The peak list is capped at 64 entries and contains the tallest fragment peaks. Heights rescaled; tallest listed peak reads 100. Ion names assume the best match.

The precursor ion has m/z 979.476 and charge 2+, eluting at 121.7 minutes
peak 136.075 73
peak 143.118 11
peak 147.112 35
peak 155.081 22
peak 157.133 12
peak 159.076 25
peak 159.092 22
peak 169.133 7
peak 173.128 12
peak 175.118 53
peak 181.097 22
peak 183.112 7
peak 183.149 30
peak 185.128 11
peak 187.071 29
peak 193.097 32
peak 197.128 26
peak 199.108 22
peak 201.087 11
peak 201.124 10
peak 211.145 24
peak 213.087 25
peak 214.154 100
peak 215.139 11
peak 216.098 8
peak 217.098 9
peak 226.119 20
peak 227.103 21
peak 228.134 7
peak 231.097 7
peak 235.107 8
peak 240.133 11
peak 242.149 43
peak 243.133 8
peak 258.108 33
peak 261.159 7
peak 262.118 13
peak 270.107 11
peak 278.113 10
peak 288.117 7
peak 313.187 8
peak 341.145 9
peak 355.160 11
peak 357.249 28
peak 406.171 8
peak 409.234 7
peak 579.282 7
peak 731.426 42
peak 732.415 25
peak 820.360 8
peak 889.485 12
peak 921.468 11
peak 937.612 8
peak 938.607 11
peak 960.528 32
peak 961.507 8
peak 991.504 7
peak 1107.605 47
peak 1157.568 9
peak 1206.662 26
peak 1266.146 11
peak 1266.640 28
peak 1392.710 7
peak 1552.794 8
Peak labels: {"y1 +R": 175.118, "y8": 889.485, "y9 +A": 960.528, "y10 +F": 1107.605, "y11 +V": 1206.662, "b2 +(cam)-YG": 278.113, "b3 +Q": 406.171, "a1": 193.097, "int AAV": 242.149, "int AAVA": 313.187, "imm Y": 136.075, "imm W": 159.092}
Candidates, best first: {"(cam)-YGQC(cam)WVFAAVAC(cam)TVLR": "speculative, 35%", "something unlisted": "fair, 65%"}
Precursor neutral mass: 1956.937 Da

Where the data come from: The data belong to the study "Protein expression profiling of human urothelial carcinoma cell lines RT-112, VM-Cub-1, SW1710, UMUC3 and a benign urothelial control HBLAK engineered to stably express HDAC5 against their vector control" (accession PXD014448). The sample is from Homo sapiens. The sample: strain: UM-UC-3; material: cultured cells; genotype: empty vector control; health: urothelial carcinoma; medium: DMEM GlutaMAX with 10% fetal calf serum. The protease used was trypsin. Which instrument and fragmentation? Q Exactive and HCD.